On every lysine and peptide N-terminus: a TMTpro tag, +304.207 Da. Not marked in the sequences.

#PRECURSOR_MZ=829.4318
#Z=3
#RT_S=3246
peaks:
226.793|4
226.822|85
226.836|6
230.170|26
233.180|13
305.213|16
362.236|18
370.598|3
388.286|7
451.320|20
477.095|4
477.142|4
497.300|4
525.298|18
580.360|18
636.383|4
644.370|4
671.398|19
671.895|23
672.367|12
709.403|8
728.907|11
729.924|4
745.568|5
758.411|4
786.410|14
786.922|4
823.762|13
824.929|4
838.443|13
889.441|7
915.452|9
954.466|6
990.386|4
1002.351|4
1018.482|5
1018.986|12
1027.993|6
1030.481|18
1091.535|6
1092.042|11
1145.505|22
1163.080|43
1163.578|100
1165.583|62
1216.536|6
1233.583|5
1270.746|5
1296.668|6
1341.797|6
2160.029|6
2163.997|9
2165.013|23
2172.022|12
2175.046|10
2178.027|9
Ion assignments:
y1 451.320
y2 580.360
y3 709.403
y4 838.443
y5 1270.746
y6 1341.797
y6 2+ 671.398
y7 2+ 728.907
b1 362.236
b2 525.298
b3 672.367
b4 786.410
b5 915.452
b6 1030.481
b7 1145.505
b8 1216.536
b9 2+ 824.929
b10 2+ 889.441
b12 2+ 1018.482
a2 497.300
a3 644.370
a4 758.411
precursor-NH3 3+ 823.762
intact tag 305.213
y6 2+ isotope 671.895
Interpretation: GYFNEDDAKEEEK
Estimated probability: 99%
PTMs: only the fixed ones | Chemical formula: C91[13C]21H171N19[15N]6O37 | Calculated monoisotopic mass: 2485.2794 Da | Matched intensity: 37% | Bond coverage: 12 of 12 | Organism: Bdellovibrio bacteriovorus

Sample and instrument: Origin (species): Bdellovibrio bacteriovorus HD100. The sample: strain: HD100 and K-12 MG1655; material: cell pellet; genotype: wild type; medium: Ca/HEPES buffer. Proteins were digested with trypsin. Run on Orbitrap Fusion Lumos.